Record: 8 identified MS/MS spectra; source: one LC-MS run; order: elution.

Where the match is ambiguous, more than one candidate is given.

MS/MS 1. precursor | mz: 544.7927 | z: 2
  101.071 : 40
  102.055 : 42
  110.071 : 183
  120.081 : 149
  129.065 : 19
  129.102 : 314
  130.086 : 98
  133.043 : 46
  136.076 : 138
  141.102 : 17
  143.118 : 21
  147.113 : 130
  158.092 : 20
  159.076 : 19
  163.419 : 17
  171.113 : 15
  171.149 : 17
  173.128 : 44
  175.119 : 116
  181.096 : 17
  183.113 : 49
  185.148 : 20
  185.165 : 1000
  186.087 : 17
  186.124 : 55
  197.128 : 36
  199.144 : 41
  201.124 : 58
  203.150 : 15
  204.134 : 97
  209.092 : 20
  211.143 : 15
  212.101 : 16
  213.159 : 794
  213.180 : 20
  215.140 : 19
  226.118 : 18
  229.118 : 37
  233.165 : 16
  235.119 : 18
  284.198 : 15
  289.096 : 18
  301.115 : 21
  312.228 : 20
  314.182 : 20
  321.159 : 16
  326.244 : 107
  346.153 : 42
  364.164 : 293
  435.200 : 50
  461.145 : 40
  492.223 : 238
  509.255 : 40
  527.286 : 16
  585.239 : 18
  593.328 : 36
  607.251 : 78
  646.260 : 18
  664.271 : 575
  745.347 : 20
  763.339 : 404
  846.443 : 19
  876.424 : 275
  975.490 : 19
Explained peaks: 147.113 [y1 +K]; 204.134 [y2 +G]; 435.200 [y4 +GC[+71.0371]]; 492.223 [y5 +G]; 607.251 [y6 +D]; 664.271 [y7 +G]; 763.339 [y8 +V]; 876.424 [y9 +I]; 975.490 [y10 +V]; 213.159 [b2 +IV]; 326.244 [b3 +I]; 129.102 [y1-H2O]; 130.086 [y1-NH3]; 186.124 [y2-H2O]; 646.260 [y7-H2O]; 185.165 [a2]; 289.096 [int GGC[+71.0371]]; 312.228 [int VIV]
Plausible peptides:
1) IVIVGDGGC[+71.0371]GK (high, 90%)

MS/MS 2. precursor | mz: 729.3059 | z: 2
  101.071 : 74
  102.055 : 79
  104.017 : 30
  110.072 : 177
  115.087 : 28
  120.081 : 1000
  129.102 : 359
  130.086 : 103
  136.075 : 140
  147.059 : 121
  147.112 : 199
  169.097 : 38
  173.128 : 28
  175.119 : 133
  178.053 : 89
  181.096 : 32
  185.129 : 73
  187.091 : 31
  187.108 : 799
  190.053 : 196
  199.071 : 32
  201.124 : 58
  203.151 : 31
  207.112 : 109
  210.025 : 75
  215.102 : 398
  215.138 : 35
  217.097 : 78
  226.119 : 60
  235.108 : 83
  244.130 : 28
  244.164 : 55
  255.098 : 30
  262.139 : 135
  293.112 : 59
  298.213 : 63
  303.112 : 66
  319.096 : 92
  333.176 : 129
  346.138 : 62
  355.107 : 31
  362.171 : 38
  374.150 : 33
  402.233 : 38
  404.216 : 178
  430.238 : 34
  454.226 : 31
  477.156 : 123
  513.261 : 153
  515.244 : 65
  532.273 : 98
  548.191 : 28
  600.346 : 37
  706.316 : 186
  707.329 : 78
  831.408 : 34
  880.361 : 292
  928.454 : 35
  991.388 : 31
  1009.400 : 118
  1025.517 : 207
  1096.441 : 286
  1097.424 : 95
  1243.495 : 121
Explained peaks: 147.112 [y1 +K]; 262.139 [y2 +D]; 333.176 [y3 +A]; 404.216 [y4 +A]; 532.273 [y5 +Q]; 706.316 [y6 +C[+71.0371]]; 880.361 [y7 +C[+71.0371]]; 1009.400 [y8 +E]; 1096.441 [y9 +S]; 1243.495 [y10 +F]; 215.102 [b2 +DV]; 362.171 [b3 +F]; 129.102 [y1-H2O]; 130.086 [y1-NH3]; 244.130 [y2-H2O]; 515.244 [y5-NH3]; 991.388 [y8-H2O]; 187.108 [a2]; 207.112 [int FS-CO]; 217.097 [int FS-H2O]; 235.108 [int FS]; 303.112 [int C[+71.0371]Q]; 374.150 [int C[+71.0371]QA]; 477.156 [int C[+71.0371]C[+71.0371]Q]; 548.191 [int C[+71.0371]C[+71.0371]QA]; 101.071 [imm. Q]; 102.055 [imm. E]; 120.081 [imm. F]
Plausible peptides:
1) DVFSEC[+71.0371]C[+71.0371]QAADK (high, 90%)

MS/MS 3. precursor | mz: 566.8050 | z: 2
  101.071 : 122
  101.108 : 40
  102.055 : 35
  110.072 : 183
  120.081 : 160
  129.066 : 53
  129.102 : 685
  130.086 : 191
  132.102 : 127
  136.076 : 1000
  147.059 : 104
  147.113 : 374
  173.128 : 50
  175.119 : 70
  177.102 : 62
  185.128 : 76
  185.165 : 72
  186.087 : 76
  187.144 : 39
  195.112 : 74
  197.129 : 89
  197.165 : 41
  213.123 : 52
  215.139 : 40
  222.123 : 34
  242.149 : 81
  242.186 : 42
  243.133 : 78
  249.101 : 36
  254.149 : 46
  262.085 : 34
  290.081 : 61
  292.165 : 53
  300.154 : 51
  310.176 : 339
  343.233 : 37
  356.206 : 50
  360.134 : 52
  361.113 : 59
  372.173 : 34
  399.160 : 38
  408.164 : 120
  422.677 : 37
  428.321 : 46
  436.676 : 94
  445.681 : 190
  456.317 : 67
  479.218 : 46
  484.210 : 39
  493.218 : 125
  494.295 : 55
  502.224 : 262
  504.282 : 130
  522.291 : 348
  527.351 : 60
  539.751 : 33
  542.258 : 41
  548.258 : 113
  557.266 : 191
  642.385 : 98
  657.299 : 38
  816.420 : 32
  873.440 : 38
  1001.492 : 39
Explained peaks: 132.102 [y1 +I]; 242.186 [b2 +KI]; 343.233 [b3 +T]; 456.317 [b4 +I]; 527.351 [b5 +A]; 642.385 [b6 +D]; 816.420 [b7 +C[+71.0371]]; 873.440 [b8 +G]; 1001.492 [b9 +Q]; 242.149 [y2-H2O]; 243.133 [y2-NH3]; 300.154 [y3-NH3]; 101.108 [a1]; 428.321 [a4]; 101.071 [imm. Q]
Plausible peptides:
1) KITIADC[+71.0371]GQI (high, 90%)

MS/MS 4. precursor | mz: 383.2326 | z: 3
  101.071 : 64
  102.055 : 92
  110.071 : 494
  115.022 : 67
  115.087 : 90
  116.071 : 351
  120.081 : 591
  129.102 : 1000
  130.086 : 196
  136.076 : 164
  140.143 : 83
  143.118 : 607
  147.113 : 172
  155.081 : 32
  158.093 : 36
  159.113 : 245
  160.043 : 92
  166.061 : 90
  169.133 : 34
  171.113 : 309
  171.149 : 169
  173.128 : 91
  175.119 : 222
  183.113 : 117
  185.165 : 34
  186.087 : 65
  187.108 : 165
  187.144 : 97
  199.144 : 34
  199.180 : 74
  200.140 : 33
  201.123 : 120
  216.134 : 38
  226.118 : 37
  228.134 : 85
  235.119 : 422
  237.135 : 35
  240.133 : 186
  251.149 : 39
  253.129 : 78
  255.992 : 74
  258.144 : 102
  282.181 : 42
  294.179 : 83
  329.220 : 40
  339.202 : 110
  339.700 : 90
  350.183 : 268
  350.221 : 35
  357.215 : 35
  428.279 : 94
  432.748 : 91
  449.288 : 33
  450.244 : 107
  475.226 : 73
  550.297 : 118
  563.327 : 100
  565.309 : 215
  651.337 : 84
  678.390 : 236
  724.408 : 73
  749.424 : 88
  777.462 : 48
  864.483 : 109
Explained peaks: 116.071 [y1 +P]; 253.129 [y2 +H]; 350.183 [y3 +P]; 565.309 [y5 +SK]; 678.390 [y6 +L]; 339.700 [y6^2]; 777.462 [y7 +V]; 432.748 [y8^2 +S]; 171.113 [b2 +LG]; 235.119 [y2-H2O]; 143.118 [a2]; 240.133 [int GIS-H2O]; 258.144 [int GIS]; 329.220 [int LSK]; 357.215 [int GISV]; 450.244 [int SKPH]; 110.071 [imm. H]
Plausible peptides:
1) LGISVLSKPHP (very high, 99%)
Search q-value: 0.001; Protein: Transmembrane protein 14C (LOC100517166, A0A8D1CA45)

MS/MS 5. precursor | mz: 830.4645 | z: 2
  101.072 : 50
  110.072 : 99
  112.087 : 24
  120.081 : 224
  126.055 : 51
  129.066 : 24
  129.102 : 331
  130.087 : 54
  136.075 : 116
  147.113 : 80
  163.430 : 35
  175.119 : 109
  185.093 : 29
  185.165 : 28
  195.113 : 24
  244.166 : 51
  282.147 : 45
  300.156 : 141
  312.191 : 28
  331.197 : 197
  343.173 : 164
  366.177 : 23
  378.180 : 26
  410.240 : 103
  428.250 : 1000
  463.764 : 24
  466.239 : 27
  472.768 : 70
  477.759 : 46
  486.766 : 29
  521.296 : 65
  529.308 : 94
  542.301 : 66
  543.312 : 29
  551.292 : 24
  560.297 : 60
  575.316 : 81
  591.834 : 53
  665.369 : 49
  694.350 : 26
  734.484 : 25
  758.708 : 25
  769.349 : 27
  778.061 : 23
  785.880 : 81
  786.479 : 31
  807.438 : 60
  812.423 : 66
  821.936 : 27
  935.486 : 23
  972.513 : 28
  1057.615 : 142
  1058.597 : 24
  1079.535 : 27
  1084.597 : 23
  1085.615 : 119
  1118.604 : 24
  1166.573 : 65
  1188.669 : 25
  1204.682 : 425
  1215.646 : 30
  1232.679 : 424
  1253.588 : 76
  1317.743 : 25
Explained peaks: 147.113 [y1 +K]; 331.197 [y3 +PS]; 428.250 [y4 +P]; 575.316 [y5 +F]; 1118.604 [y10]; 1317.743 [y12 +AK]; 343.173 [b3 +RAD]; 542.301 [b5 +AK]; 972.513 [b9]; 486.766 [b9^2]; 1085.615 [b10 +I]; 543.312 [b10^2]; 1232.679 [b11 +F]; 665.369 [b12^2 +P]; 129.102 [y1-H2O]; 130.087 [y1-NH3]; 410.240 [y4-H2O]; 807.438 [b8-H2O]; 477.759 [b9-H2O^2]; 1215.646 [b11-NH3]; 1057.615 [a10]; 1204.682 [a11]; 821.936 [precursor-NH3^2]; 185.093 [int PS]; 195.113 [int PP]; 282.147 [int PPS]; 112.087 [imm. R-NH3]; 120.081 [imm. F]
Plausible peptides:
1) RADAKPSVFIFPPSK (very high, 99%)
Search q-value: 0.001

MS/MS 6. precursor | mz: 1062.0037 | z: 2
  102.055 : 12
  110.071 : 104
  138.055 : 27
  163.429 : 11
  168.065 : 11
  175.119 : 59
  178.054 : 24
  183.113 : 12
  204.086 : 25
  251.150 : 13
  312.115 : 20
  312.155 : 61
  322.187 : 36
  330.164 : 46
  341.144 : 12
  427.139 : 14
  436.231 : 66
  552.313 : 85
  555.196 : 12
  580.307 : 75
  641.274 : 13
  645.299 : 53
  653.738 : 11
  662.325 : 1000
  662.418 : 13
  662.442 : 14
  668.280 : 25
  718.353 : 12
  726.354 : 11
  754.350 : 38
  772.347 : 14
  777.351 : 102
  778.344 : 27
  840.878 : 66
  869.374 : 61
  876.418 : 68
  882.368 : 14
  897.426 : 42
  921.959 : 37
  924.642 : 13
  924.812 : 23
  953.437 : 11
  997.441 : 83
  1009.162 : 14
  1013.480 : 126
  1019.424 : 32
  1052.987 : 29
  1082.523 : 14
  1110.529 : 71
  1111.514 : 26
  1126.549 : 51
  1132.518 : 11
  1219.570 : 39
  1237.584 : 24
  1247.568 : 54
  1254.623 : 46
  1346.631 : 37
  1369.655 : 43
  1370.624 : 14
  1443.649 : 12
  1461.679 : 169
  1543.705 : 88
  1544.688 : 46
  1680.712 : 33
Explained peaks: 175.119 [y1 +R]; 322.187 [y2 +F]; 436.231 [y3 +N]; 662.325 [y5 +PE]; 777.351 [y6 +D]; 876.418 [y7 +V]; 1013.480 [y8 +H]; 1126.549 [y9 +L]; 1254.623 [y10 +Q]; 1369.655 [y11 +D]; 1543.705 [y12 +C[+71.0371]]; 772.347 [y12^2]; 840.878 [y13^2 +H]; 897.426 [y14^2 +L]; 330.164 [b3 +LSE]; 580.307 [b5 +LH]; 754.350 [b6 +C[+71.0371]]; 869.374 [b7 +D]; 997.441 [b8 +Q]; 1110.529 [b9 +L]; 1247.568 [b10 +H]; 1346.631 [b11 +V]; 1461.679 [b12 +D]; 645.299 [y5-NH3]; 1237.584 [y10-NH3]; 953.437 [y15-NH3^2]; 183.113 [b2-H2O]; 312.155 [b3-H2O]; 1443.649 [b12-H2O]; 552.313 [a5]; 726.354 [a6]; 1082.523 [a9]; 1052.987 [precursor-H2O^2]; 251.150 [int LH]; 341.144 [int PEN]; 427.139 [int HC[+71.0371]D]; 555.196 [int HC[+71.0371]DQ]; 102.055 [imm. E]; 110.071 [imm. H]
Plausible peptides:
1) LSELHC[+71.0371]DQLHVDPENFR (high, 90%)

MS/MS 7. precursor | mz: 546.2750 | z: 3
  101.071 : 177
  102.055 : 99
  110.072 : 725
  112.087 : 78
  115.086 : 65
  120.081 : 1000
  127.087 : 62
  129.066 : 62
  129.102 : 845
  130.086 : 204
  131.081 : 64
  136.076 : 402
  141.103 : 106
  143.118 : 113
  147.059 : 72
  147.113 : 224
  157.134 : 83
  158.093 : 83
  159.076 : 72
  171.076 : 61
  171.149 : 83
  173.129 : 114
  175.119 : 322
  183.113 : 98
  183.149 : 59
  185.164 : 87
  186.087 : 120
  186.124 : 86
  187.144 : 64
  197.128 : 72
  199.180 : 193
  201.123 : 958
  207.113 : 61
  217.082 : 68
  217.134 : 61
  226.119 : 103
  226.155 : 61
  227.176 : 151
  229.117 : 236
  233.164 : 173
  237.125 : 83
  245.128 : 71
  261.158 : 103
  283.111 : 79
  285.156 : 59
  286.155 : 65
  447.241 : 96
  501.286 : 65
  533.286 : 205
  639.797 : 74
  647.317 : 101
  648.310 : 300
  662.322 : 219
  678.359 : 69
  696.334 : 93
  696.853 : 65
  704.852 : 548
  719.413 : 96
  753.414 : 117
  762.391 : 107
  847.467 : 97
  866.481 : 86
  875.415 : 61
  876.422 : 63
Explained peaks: 175.119 [y1 +R]; 533.286 [y4 +C[+71.0371]LA]; 762.391 [y6 +TQ]; 648.310 [y10^2]; 704.852 [y11^2 +L]; 229.117 [b2 +DL]; 639.797 [b10^2]; 696.334 [b11^2 +L]; 158.093 [y1-NH3]; 201.123 [a2]; 101.071 [imm. Q]; 112.087 [imm. R-NH3]; 120.081 [imm. F]
Plausible peptides:
1) DLLFRDDTQC[+71.0371]LAR (high, 90%)

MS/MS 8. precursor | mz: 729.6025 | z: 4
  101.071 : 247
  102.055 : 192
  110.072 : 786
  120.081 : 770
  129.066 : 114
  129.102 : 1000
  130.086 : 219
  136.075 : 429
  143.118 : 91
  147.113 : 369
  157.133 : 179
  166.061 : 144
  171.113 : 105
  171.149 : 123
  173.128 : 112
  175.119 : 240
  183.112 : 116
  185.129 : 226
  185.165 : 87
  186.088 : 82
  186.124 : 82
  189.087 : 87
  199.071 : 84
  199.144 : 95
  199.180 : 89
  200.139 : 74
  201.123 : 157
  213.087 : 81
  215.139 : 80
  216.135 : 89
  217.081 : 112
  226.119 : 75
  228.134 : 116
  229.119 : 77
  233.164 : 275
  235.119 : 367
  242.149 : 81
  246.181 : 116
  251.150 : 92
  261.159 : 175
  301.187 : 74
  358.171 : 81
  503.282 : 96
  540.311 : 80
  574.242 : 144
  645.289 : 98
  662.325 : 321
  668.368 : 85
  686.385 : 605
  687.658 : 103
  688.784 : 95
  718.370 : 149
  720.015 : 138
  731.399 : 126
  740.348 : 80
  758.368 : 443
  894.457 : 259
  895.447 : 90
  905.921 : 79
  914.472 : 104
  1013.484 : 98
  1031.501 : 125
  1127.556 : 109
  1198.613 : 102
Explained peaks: 147.113 [y1 +K]; 246.181 [y2 +V]; 503.282 [y4 +EQ]; 731.399 [y6 +LD]; 894.457 [y7 +Y]; 905.921 [y14^2]; 687.658 [y16^3 +HL]; 720.015 [y17^3 +P]; 185.129 [b2 +LA]; 758.368 [b7]; 129.102 [y1-H2O]; 130.086 [y1-NH3]; 157.133 [a2]; 358.171 [int DKN]; 101.071 [imm. Q]; 102.055 [imm. E]; 110.072 [imm. H]; 120.081 [imm. F]; 136.075 [imm. Y]
Plausible peptides:
1) LATDKNDPHLC[+71.0371]DFIETHYLDEQVK (high, 90%)

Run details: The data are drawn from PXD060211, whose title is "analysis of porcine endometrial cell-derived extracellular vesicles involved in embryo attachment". Taxonomy: Sus scrofa domesticus. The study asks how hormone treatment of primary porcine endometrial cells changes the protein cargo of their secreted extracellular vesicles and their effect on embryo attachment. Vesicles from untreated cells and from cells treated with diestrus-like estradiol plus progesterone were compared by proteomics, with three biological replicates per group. EVs isolated from serum-free conditioned medium of primary endometrial cells; proteins separated by 12.5% SDS-PAGE, in-gel trypsin digestion; nano-RP C18 LC (100 min gradient) on Q Exactive Plus, DDA; emPAI quantification. The sample: strain: primary endometrial cells; material: extracellular vesicles from cell culture medium; medium: DMEM without fetal bovine serum. Digestion of the proteins employed trypsin.